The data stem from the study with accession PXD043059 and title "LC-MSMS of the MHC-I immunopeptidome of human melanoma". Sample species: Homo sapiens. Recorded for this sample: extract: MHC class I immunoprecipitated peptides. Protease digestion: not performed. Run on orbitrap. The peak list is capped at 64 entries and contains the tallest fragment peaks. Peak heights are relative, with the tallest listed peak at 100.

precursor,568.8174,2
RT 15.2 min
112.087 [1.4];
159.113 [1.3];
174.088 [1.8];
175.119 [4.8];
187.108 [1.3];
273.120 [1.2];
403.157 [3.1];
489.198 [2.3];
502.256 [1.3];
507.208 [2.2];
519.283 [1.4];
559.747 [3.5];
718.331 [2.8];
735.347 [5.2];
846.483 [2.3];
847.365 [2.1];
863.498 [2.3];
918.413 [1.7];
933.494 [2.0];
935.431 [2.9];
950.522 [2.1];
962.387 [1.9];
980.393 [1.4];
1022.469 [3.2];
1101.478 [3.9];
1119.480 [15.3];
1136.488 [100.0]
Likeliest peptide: SVSPAVHRQR
Posterior probability: 90%
Close rivals: nothing close
Mods: none
Precursor error: -0.7 ppm
Share of listed intensity explained: 10%
From protein: DNA-binding protein RFX7 (RFX7, Q2KHR2)
Location: 1166-1175
Organism: Homo sapiens
Order taken from the database: S1-V2, P4-Q9
Peak annotations: 175.119 y1 +R, 863.498 y7, 950.522 y8 +S, 187.108 b2 +SV, 846.483 y7-NH3, 933.494 y8-NH3, 159.113 a2, 112.087 immonium R-NH3
Probably co-isolated: NSAESEGMRR (2+, m/z 568.76): 273.120 b3, 519.283 y4, 935.431 y8, 1022.469 y9